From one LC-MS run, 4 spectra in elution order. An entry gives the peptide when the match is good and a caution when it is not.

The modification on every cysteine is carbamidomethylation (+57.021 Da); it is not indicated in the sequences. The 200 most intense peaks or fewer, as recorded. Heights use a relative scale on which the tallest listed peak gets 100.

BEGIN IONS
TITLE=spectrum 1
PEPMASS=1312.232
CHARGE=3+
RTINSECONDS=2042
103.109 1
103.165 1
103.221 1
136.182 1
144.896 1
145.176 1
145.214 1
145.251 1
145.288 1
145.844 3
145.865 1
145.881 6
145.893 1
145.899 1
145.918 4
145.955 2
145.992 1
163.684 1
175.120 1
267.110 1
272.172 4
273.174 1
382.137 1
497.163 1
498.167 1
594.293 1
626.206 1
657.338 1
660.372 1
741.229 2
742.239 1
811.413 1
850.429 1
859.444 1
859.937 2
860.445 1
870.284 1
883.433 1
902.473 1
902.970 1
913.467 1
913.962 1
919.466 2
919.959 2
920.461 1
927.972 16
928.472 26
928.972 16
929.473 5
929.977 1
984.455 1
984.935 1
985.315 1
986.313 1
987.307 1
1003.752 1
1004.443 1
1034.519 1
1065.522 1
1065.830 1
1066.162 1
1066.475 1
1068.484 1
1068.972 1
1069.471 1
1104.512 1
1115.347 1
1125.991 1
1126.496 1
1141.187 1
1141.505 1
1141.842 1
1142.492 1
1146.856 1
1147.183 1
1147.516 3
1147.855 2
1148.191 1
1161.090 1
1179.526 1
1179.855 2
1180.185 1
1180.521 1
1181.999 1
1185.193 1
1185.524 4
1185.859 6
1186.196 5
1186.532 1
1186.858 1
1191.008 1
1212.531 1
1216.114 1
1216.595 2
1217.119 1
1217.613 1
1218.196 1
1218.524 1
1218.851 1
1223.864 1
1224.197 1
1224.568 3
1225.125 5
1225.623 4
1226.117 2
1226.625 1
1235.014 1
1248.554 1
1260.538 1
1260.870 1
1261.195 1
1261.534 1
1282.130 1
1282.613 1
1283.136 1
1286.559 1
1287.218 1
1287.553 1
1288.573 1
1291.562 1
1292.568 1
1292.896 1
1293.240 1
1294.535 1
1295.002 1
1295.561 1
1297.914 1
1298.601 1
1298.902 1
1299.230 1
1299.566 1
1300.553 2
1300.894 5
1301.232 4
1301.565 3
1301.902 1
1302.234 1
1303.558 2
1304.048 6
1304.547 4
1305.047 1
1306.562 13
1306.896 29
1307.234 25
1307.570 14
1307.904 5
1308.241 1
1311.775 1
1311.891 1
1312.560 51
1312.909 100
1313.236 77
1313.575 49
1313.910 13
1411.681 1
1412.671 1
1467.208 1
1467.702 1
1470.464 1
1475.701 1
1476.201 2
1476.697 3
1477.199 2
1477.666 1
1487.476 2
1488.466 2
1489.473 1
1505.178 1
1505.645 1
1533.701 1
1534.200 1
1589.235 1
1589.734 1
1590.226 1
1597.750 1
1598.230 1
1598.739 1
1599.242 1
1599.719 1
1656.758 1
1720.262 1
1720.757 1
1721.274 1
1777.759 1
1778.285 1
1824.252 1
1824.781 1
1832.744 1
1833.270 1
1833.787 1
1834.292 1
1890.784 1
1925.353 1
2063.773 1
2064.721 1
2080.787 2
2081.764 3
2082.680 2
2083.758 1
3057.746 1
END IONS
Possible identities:
* HEDDEDEDEEEDQPRPDHP[Oxidation]PQRPSRPEQQEPR: very weak
* HEDDEDEDEEEDQPRPDHPP[Oxidation]QRPSRPEQQEPR: very weak
* HEDDEDEDEEEDQPRPDHPPQRP[Oxidation]SRPEQQEPR: very weak
The site of the modification is ambiguous.
Precursor neutral mass: 3933.674 Da
Assigned peaks (best match): 175.120 -> y1 | 267.110 -> b2 | 272.172 -> y2 | 273.174 -> y2 iso1 | 382.137 -> b3 | 497.163 -> b4 | 498.167 -> b4 iso1 | 626.206 -> b5 | 657.338 -> y5 | 741.229 -> b6 | 742.239 -> b6 iso1 | 850.429 -> y14-H2O^2 | 859.444 -> y14^2 | 870.284 -> b7 | 883.433 -> y7 | 919.466 -> y15-NH3^2 | 927.972 -> y15^2 | 928.472 -> y15^2 iso1 | 928.972 -> y15^2 iso2 | 929.473 -> y15^2 iso3 | 985.315 -> b8 | 986.313 -> b8 iso1 | 1185.193 -> y29^3 | 1216.114 -> y20-NH3^2 | 1282.130 -> y21^2 | 1306.562 -> precursor-NH3^3 | 1306.896 -> precursor-NH3^3 iso1 | 1307.234 -> precursor-NH3^3 iso2 | 1307.570 -> precursor-NH3^3 iso3 | 1467.208 -> y24-NH3^2 | 1467.702 -> y24-NH3^2 iso1 | 1475.701 -> y24^2 | 1487.476 -> b12 | 1589.235 -> y26-NH3^2 | 1589.734 -> y26-NH3^2 iso1 | 1590.226 -> y26-NH3^2 iso2 | 1597.750 -> y26^2 | 1890.784 -> y31-NH3^2 | 2080.787 -> b17

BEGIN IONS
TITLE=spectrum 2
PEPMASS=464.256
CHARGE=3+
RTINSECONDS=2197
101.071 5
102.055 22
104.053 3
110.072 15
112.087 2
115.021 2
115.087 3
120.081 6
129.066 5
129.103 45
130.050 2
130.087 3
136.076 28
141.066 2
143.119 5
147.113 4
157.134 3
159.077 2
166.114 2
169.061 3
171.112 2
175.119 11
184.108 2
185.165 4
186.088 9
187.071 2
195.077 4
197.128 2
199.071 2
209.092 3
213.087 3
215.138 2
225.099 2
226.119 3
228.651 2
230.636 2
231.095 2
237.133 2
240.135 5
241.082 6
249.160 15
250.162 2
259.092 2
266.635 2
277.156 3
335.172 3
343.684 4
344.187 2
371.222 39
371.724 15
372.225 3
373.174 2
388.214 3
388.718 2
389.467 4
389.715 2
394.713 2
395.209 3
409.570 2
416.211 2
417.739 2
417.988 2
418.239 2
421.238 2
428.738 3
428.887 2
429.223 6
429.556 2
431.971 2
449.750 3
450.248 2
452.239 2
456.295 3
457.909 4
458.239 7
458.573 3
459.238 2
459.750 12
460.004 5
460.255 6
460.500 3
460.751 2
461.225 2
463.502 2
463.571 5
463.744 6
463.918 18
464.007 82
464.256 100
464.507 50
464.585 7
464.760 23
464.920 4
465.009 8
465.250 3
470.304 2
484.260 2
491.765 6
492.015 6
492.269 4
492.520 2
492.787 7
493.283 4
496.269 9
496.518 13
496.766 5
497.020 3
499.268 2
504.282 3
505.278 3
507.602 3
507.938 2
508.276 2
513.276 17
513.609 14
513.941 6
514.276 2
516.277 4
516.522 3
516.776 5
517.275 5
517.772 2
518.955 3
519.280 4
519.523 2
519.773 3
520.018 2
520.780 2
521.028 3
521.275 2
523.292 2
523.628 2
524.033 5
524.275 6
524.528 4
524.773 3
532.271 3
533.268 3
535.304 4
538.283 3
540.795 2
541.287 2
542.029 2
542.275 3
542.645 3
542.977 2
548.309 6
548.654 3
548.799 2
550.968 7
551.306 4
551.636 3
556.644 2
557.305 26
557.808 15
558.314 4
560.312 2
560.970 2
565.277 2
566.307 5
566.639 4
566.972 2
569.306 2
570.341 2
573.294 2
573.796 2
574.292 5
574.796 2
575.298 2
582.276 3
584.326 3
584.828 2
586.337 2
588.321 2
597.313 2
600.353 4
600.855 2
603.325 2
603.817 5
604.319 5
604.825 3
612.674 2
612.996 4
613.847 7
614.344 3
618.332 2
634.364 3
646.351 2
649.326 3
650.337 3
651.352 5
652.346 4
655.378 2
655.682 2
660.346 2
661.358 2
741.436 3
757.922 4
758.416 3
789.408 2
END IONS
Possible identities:
* YIEKDPALERR isolated at M+1: very strong
Elemental formula: C61H100N18O19; Intensity explained: 21%; Bonds covered: 8 of 10; Precursor neutral mass: 1389.746 Da (M+1 peak)
Assigned peaks: 102.055 -> immonium E | 112.087 -> immonium R-NH3 | 136.076 -> immonium Y | 166.114 -> y2^2 | 175.119 -> y1 | 230.636 -> y3^2 | 249.160 -> a2 | 250.162 -> a2 iso1 | 277.156 -> b2 | 371.222 -> y6^2 | 371.724 -> y6^2 iso1 | 372.225 -> y6^2 iso2 | 373.174 -> internal-EKD | 409.570 -> y10^3 | 428.738 -> y7^2 | 492.787 -> y8^2 | 516.277 -> b4-H2O | 517.275 -> b4-H2O iso1 | 548.799 -> y9-NH3^2 | 557.305 -> y9^2 | 557.808 -> y9^2 iso1 | 558.314 -> y9^2 iso2 | 613.847 -> y10^2 | 614.344 -> y10^2 iso1 | 649.326 -> b5 | 741.436 -> y6

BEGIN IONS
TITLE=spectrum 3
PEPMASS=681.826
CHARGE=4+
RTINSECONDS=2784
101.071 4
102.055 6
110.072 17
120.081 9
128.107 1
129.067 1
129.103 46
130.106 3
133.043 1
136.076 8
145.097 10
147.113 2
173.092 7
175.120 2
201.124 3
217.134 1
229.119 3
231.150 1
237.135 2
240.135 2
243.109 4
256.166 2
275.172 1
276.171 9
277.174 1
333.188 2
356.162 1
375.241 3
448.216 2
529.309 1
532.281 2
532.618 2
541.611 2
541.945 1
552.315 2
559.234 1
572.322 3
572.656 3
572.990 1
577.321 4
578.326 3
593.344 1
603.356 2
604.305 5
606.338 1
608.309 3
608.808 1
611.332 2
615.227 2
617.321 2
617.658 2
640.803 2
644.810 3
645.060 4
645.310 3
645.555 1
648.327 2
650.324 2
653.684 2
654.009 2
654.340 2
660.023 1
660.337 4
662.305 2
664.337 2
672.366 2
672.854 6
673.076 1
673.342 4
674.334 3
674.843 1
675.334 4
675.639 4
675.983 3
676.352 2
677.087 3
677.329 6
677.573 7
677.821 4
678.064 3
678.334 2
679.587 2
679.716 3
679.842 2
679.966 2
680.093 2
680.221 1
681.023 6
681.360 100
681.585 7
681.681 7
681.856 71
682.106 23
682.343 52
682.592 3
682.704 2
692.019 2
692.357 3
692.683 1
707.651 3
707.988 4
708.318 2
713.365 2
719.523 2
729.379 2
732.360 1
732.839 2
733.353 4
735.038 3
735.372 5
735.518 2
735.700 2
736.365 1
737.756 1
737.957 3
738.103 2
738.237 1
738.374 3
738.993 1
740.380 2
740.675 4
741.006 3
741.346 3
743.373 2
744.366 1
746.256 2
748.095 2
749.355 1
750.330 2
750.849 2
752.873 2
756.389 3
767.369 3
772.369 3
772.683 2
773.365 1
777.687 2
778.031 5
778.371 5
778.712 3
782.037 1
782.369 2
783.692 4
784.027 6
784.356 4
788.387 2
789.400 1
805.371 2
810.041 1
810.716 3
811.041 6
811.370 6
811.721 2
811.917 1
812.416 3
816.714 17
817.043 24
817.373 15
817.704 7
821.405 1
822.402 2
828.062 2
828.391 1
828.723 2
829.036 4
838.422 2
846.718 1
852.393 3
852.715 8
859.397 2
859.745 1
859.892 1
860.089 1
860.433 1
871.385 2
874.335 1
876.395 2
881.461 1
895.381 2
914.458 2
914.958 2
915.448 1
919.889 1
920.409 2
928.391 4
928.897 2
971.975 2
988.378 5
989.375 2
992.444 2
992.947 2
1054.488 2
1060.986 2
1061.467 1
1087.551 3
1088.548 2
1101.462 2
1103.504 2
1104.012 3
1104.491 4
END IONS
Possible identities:
* FKVEVHKNNQGGFHLNQMEQDHS isolated at M+1: very strong
Elemental formula: C117H175N37O37S; Intensity explained: 25%; Bonds covered: 16 of 22; Precursor neutral mass: 2723.275 Da (M+1 peak)
Assigned peaks: 101.071 -> immonium Q | 102.055 -> immonium E | 110.072 -> immonium H | 120.081 -> immonium F | 243.109 -> y2 | 276.171 -> b2 | 277.174 -> b2 iso1 | 375.241 -> b3 | 541.611 -> b14^3 | 541.945 -> b14^3 iso1 | 603.356 -> b5 | 604.305 -> b10-NH3^2 | 615.227 -> y5 | 617.321 -> b16^3 | 617.658 -> b16^3 iso1 | 644.810 -> y22^4 | 645.060 -> y22^4 iso1 | 645.310 -> y22^4 iso2 | 645.555 -> y22^4 iso3 | 677.329 -> precursor-NH3^4 | 707.651 -> y18^3 | 707.988 -> y18^3 iso1 | 708.318 -> y18^3 iso2 | 740.675 -> y19^3 | 741.006 -> y19^3 iso1 | 741.346 -> y19^3 iso2 | 743.373 -> b13^2 | 750.330 -> y13^2 | 783.692 -> y20^3 | 784.027 -> y20^3 iso1 | 784.356 -> y20^3 iso2 | 789.400 -> b20^3 | 811.917 -> b14^2 | 812.416 -> b14^2 iso1 | 816.714 -> y21^3 | 817.043 -> y21^3 iso1 | 817.373 -> y21^3 iso2 | 817.704 -> y21^3 iso3 | 859.397 -> y22^3 | 871.385 -> y15^2 | 874.335 -> y7 | 919.889 -> y16-NH3^2 | 928.391 -> y16^2 | 928.897 -> y16^2 iso1 | 988.378 -> y8 | 989.375 -> y8 iso1 | 992.444 -> y17^2 | 992.947 -> y17^2 iso1 | 1060.986 -> y18^2 | 1101.462 -> y9

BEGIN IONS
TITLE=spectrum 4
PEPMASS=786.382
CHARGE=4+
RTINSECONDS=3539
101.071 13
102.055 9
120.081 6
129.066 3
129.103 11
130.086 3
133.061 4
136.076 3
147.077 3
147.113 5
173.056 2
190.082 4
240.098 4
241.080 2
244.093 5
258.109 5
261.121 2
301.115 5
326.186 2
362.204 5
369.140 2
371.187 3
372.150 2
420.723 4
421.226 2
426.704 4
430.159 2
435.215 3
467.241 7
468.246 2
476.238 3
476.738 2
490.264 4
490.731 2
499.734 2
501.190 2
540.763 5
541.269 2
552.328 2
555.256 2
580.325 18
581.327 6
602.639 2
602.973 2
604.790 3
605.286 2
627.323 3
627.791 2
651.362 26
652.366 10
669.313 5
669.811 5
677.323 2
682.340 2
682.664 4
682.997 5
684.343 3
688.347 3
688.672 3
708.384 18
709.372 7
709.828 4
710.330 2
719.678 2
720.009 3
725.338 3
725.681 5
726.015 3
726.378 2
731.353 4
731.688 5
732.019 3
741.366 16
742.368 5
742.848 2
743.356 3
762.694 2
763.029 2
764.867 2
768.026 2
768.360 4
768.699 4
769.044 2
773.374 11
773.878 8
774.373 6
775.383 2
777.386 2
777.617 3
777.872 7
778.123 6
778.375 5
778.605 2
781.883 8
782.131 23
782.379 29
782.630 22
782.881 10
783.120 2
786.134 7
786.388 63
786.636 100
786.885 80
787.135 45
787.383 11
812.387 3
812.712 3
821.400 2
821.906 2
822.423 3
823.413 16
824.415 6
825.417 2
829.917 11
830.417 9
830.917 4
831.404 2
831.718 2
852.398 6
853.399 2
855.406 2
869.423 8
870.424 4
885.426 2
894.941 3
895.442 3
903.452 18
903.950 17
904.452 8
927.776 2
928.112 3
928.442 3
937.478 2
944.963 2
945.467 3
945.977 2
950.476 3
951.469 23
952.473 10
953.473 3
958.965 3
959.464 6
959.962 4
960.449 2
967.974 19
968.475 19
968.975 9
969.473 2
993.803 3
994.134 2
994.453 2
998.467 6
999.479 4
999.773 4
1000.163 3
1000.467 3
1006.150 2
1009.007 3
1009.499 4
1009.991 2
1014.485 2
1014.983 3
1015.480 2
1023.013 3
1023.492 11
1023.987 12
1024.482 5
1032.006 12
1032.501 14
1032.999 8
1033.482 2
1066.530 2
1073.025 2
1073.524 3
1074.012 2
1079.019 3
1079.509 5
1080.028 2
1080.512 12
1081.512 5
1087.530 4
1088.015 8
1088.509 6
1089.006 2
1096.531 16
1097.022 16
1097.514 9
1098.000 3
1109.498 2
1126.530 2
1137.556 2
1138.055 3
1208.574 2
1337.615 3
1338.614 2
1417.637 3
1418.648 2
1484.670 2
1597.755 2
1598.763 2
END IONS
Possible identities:
* RFYLAGN[Deamidated]QEQEFLKYQQEQGGHQSQK: strong
Elemental formula: C138H204N40O45; Intensity explained: 59%; Bonds covered: 22 of 25; Precursor neutral mass: 3141.499 Da
Assigned peaks: 101.071 -> immonium Q | 102.055 -> immonium E | 120.081 -> immonium F | 129.066 -> internal-AG | 129.103 -> y1-H2O | 130.086 -> y1-NH3 | 136.076 -> immonium Y | 147.113 -> y1 | 173.056 -> internal-GN[Deamidated] | 240.098 -> internal-QE-H2O | 244.093 -> internal-N[Deamidated]Q | 258.109 -> internal-QE | 301.115 -> internal-GN[Deamidated]Q | 326.186 -> b5^2 | 362.204 -> y3 | 371.187 -> y7^2 | 372.150 -> internal-AGN[Deamidated]Q | 426.704 -> y8-NH3^2 | 430.159 -> internal-GN[Deamidated]QE | 435.215 -> y8^2 | 467.241 -> b3 | 468.246 -> b3 iso1 | 476.238 -> b8^2 | 476.738 -> b8^2 iso1 | 490.264 -> y4 | 490.731 -> y9-H2O^2 | 499.734 -> y9^2 | 540.763 -> b9^2 | 541.269 -> b9^2 iso1 | 552.328 -> a4 | 555.256 -> y10-NH3^2 | 580.325 -> b4 | 581.327 -> b4 iso1 | 602.639 -> y15^3 | 602.973 -> y15^3 iso1 | 604.790 -> b10^2 | 605.286 -> b10^2 iso1 | 627.323 -> y5 | 627.791 -> y11^2 | 651.362 -> b5 | 652.366 -> b5 iso1 | 669.313 -> b11^2 | 669.811 -> b11^2 iso1 | 684.343 -> y6 | 708.384 -> b6 | 731.353 -> y18^3 | 731.688 -> y18^3 iso1 | 732.019 -> y18^3 iso2 | 741.366 -> y7 | 742.368 -> y7 iso1 | 742.848 -> b12^2 | 743.356 -> b12^2 iso1 | 764.867 -> y13-NH3^2 | 773.374 -> y13^2 | 773.878 -> y13^2 iso1 | 774.373 -> y13^2 iso2 | 781.883 -> precursor-H2O^4 | 782.131 -> precursor-NH3^4 | 782.379 -> precursor-NH3^4 iso1 | 782.630 -> precursor-NH3^4 iso2 | 782.881 -> precursor-NH3^4 iso3 | 812.387 -> y20^3 | 821.400 -> y14-NH3^2 | 821.906 -> y14-NH3^2 iso1 | 823.413 -> b7 | 824.415 -> b7 iso1 | 825.417 -> b7 iso2 | 829.917 -> y14^2 | 830.417 -> y14^2 iso1 | 830.917 -> y14^2 iso2 | 852.398 -> y8-NH3 | 853.399 -> y8-NH3 iso1 | 869.423 -> y8 | 870.424 -> y8 iso1 | 894.941 -> y15-NH3^2 | 895.442 -> y15-NH3^2 iso1 | 903.452 -> y15^2 | 903.950 -> y15^2 iso1 | 904.452 -> y15^2 iso2 | 927.776 -> b23^3 | 928.112 -> b23^3 iso1 | 928.442 -> b23^3 iso2 | 944.963 -> b15^2 | 945.467 -> b15^2 iso1 | 945.977 -> b15^2 iso2 | 951.469 -> b8 | 952.473 -> b8 iso1 | 953.473 -> b8 iso2 | 958.965 -> y16-H2O^2 | 959.464 -> y16-NH3^2 | 959.962 -> y16-NH3^2 iso1 | 967.974 -> y16^2 | 968.475 -> y16^2 iso1 | 968.975 -> y16^2 iso2 | 969.473 -> y16^2 iso3 | 998.467 -> y9 | 1009.007 -> b16^2 | 1023.492 -> y17-NH3^2 | 1023.987 -> y17-NH3^2 iso1 | 1024.482 -> y17-NH3^2 iso2 | 1032.006 -> y17^2 | 1032.501 -> y17^2 iso1 | 1032.999 -> y17^2 iso2 | 1073.025 -> b17^2 | 1073.524 -> b17^2 iso1 | 1080.512 -> b9 | 1081.512 -> b9 iso1 | 1088.015 -> y18-NH3^2 | 1088.509 -> y18-NH3^2 iso1 | 1089.006 -> y18-NH3^2 iso2 | 1096.531 -> y18^2 | 1109.498 -> y10-NH3 | 1126.530 -> y10 | 1137.556 -> b18^2 | 1138.055 -> b18^2 iso1 | 1208.574 -> b10 | 1337.615 -> b11 | 1338.614 -> b11 iso1 | 1417.637 -> y12 | 1418.648 -> y12 iso1 | 1484.670 -> b12 | 1597.755 -> b13 | 1598.763 -> b13 iso1

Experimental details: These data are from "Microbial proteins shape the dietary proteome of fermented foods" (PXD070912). The sample: material: tempeh; extract: SDS lysate, S-Trap tryptic peptides. Digestion protease: trypsin. Instrument and fragmentation method: Orbitrap Exploris 480, HCD.